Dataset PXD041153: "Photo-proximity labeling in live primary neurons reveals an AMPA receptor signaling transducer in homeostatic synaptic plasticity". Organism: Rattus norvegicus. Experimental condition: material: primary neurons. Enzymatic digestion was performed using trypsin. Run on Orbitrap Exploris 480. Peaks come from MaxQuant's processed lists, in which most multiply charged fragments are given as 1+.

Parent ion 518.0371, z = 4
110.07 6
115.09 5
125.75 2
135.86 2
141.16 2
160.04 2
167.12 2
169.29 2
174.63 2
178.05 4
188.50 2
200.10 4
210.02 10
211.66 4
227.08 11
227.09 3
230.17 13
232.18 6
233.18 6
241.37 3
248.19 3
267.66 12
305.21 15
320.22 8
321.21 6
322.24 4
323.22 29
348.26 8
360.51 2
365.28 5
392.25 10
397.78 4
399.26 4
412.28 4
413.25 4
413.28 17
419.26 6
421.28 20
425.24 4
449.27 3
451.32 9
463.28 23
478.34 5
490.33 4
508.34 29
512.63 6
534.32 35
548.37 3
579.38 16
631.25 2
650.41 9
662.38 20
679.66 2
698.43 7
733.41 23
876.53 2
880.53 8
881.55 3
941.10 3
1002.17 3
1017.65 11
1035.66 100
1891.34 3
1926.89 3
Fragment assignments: 200.10 is int(AAG); 305.21 is whole tag; 392.25 is b1; 451.32 is y1; 463.28 is b2; 490.33 is y2-H2O; 508.34 is y2; 534.32 is b3; 579.38 is y3; 650.41 is y4; 662.38 is b4; 733.41 is b5
Likeliest peptide: [TMTpro]-SAAQAAAQTNSNAAGK[TMTpro]
P(correct): 0.99
Calculated mass: 2068.1158 Da; Mass error: +1.7 ppm; Matched intensity: 33%; From protein: SERPINE1 mRNA-binding protein 1 (Serbp1, Q6AXS5); Location: 53-68; Protein's organism: Rattus norvegicus